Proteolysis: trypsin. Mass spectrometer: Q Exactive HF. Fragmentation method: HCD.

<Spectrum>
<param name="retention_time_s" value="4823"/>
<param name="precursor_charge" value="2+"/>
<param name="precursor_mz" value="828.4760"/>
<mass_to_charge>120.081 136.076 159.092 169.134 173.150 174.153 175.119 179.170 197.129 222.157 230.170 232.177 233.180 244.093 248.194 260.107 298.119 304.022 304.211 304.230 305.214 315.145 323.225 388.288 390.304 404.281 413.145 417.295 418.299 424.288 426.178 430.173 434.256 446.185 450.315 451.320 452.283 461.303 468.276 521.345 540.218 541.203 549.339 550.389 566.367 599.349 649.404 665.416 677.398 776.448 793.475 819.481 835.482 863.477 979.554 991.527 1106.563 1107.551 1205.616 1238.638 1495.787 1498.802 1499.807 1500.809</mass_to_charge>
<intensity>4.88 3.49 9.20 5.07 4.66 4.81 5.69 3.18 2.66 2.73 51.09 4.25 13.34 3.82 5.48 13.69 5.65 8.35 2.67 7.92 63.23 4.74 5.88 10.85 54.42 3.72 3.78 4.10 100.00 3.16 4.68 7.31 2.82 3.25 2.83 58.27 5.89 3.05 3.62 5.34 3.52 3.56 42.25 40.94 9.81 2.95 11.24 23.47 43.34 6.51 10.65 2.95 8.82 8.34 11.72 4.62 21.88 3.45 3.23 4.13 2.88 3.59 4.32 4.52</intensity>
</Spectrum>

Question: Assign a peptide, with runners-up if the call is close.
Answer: [TMTpro]-IMQWQDVK[TMTpro]
Confidence: 0.99
Runners-up: nothing close

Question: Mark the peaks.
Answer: {"b1": 418.299, "tag ion": 305.214, "y1": 451.320, "a1": 390.304, "b3": 677.398, "b2": 549.339, "y2": 550.389, "y3": 665.416, "b6": 1106.563, "int. MQ": 260.107, "y5": 979.554, "a3": 649.404, "y4": 793.475, "imm. W": 159.092, "a4": 835.482, "b4": 863.477, "int. WQD": 430.173, "y4-NH3": 776.448, "a2": 521.345, "int. QW": 315.145, "b5": 991.527, "int. QD": 244.093, "int. MQW": 446.185}

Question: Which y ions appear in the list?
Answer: y1, y2, y3, y4 and y5.